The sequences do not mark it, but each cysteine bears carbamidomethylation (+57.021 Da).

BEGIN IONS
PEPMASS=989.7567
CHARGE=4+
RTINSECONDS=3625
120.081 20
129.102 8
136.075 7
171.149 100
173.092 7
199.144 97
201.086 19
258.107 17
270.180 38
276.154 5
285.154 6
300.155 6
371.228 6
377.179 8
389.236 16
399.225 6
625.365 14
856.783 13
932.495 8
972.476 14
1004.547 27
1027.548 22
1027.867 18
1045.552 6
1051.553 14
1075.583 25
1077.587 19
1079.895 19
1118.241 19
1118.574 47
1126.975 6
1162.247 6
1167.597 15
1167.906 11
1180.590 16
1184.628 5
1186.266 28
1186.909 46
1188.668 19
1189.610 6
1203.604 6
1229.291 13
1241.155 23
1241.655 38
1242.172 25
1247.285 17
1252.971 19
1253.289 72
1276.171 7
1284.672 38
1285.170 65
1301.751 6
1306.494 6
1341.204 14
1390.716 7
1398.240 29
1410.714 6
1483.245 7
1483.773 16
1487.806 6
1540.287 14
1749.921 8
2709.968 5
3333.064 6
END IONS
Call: VVAEGFDSANGINISPDDKYIYVADILAHEIHVLEK at M+1
Certainty: 80%
Lower-ranked matches: VVAEGFDSAN(deam)GINISPDDKYIYVADILAHEIHVLEK [5%]
The 1 Da shift has two readings: isotope or deamidation.
Protein: Serum paraoxonase/arylesterase 2 (PON2, Q15165); Protein's organism: Homo sapiens; Observed mass: 3954.998 Da (M+1 peak)
Ions assigned (best match):
171.15 a2
199.14 b2
1285.17 y22^2+ M+1
1118.57 y30^3+ M+1
270.18 b3
1241.66 y21^2+ M+1
1284.67 y22^2+
1398.24 y24^2+
1186.27 y32^3+
1004.55 y8
1075.58 y9
1241.16 y21^2+
120.08 imm. F
1079.90 y29^3+
1118.24 y30^3+
1077.59 y18^2+
201.09 internal-AE
1252.97 y34^3+
1188.67 y10
258.11 internal-AEG
389.24 y3
1341.20 y23^2+
625.37 y5
1540.29 y27^2+
1229.29 y33^3+
856.78 y22^3+
129.10 y1-18
1749.92 y15
932.50 y24^3+
173.09 internal-AE-28
136.08 imm. Y
1276.17 y22-17^2+
1487.81 y13
371.23 y3-18
399.23 b4
285.15 internal-NGI
300.16 internal-VAE
1301.75 y11
1189.61 b33^3+
276.15 y2

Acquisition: Origin (species): Homo sapiens. The protease here was trypsin. The fragments were produced by HCD.